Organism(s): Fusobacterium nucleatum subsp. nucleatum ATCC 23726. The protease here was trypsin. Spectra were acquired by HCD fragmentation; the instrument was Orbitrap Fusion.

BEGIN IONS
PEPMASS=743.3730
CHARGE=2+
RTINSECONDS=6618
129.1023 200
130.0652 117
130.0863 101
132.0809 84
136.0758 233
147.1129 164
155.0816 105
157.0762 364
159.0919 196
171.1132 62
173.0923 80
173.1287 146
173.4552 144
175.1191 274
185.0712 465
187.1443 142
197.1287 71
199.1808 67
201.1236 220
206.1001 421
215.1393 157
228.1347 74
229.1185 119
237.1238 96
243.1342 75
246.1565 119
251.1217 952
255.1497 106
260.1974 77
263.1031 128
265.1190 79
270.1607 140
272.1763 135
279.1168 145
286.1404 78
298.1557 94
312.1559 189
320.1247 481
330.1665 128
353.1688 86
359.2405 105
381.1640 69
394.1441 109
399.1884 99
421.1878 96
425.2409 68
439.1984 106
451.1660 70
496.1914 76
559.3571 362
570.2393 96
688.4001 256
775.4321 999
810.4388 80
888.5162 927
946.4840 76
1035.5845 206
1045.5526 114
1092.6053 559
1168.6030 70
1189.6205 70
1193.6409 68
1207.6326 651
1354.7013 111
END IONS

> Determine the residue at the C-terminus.
Arginine, written R.

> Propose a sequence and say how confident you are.
MFDGFLSESIIAR - 0.99

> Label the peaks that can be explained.
- y1, 175.1191
- y2, 246.1565
- y3, 359.2405
- y5, 559.3571
- y6, 688.4001
- y7, 775.4321
- y8, 888.5162
- y9, 1035.5845
- y10, 1092.6053
- y11, 1207.6326
- y12, 1354.7013
- b2, 279.1168
- b3, 394.1441
- b4, 451.1660
- y11-H2O, 1189.6205
- a2, 251.1217
- internal-LS-CO, 173.1287
- internal-LS, 201.1236
- internal-FD, 263.1031
- internal-LSE-H2O, 312.1559
- internal-FDG, 320.1247
- internal-LSE, 330.1665